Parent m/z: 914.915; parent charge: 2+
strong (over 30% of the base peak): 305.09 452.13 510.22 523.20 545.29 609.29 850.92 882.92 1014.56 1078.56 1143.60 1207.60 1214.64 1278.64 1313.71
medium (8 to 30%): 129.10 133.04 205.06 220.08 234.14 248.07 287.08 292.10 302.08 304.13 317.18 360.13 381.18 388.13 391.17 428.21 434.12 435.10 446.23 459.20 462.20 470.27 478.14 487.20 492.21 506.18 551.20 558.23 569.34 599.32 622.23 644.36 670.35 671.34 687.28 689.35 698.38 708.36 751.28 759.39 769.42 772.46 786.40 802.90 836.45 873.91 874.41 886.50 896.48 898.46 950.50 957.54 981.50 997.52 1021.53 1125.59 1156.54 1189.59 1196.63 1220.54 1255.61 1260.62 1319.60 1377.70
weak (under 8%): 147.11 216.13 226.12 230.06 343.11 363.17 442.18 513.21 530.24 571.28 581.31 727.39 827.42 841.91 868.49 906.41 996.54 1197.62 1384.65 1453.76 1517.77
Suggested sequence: C(cam)SGM(ox)VAEGANKVVEM(ox)SK
Estimated confidence: 0.99
Modifications: carbamidomethylation on C1, oxidation on M4 and oxidation on M15; Formula: C72H125N21O28S3; Calculated monoisotopic mass: 1827.8165 Da; Backbone bonds with an ion: 15 of 16; Measured neutral mass: 1827.815 Da
Fragment ions: y1-H2O = 129.10, a1 = 133.04, y1 = 147.11, internal GM(ox) = 205.06, y2-H2O = 216.13, a2 = 220.08, b2-H2O = 230.06, y2 = 234.14, b2 = 248.07, b3-H2O = 287.08, internal SGM(ox) = 292.10, internal GM(ox)V = 304.13, b3 = 305.09, y3-CH4SO = 317.18, y3-H2O = 363.17, y3 = 381.18, b4-CH4SO = 388.13, internal SGM(ox)V = 391.17, b4-H2O = 434.12, y4-CH4SO = 446.23, b4 = 452.13, b5-CH4SO = 487.20, y4-H2O = 492.21, y4 = 510.22, a5 = 523.20, y5-CH4SO = 545.29, b5 = 551.20, b6-CH4SO = 558.23, y5 = 609.29, b6 = 622.23, y6-CH4SO = 644.36, b7-CH4SO = 687.28, y13++ = 689.35, y6 = 708.36, b7 = 751.28, y7-CH4SO = 772.46, y7 = 836.45, parent-CH4SO++ = 882.92, y8-CH4SO = 886.50, parent-NH3++ = 906.41, y8 = 950.50, y9-CH4SO = 957.54, y10-CH4SO = 1014.56, y9 = 1021.53, y10 = 1078.56, y11-CH4SO = 1143.60, b12-CH4SO = 1156.54, y11-H2O = 1189.59, y11 = 1207.60, y12-CH4SO = 1214.64, b12 = 1220.54, b13-CH4SO = 1255.61, y12-H2O = 1260.62, y12 = 1278.64, y13-CH4SO = 1313.71, b13 = 1319.60, y13 = 1377.70, b14-CH4SO = 1384.65, y15-CH4SO = 1517.77

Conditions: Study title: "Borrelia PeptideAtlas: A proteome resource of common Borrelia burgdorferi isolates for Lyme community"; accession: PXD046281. The sample comes from Borreliella burgdorferi. Experimental condition: run type: fraction series; strain: B31-5A4; extract: total proteome, high pH reversed-phase fractionation; fraction: fraction 1.